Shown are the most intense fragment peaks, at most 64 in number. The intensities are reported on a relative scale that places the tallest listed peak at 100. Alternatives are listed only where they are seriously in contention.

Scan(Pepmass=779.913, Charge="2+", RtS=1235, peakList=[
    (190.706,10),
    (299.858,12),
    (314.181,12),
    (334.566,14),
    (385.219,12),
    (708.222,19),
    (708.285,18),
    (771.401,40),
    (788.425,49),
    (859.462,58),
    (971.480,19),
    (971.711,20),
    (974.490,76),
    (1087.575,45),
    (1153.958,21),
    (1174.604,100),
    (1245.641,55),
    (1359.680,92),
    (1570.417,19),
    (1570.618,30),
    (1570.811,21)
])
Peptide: AKNASLDAGESNLIR
Match probability: 99%
Calculated mass: 1557.8111 Da
Cleavages seen: 7 of 14
Species: Spironucleus salmonicida
Measured neutral mass: 1557.811 Da
Annotated peaks:
788.425 y7
859.462 y8
974.490 y9
1087.575 y10
1174.604 y11
1245.641 y12
1359.680 y13
314.181 b3
385.219 b4
771.401 b8

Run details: organism=Spironucleus salmonicida. The sample: extract: native anti-HA co-immunoprecipitation eluate. Proteolysis was carried out with trypsin. Instrument: Orbitrap Fusion Lumos.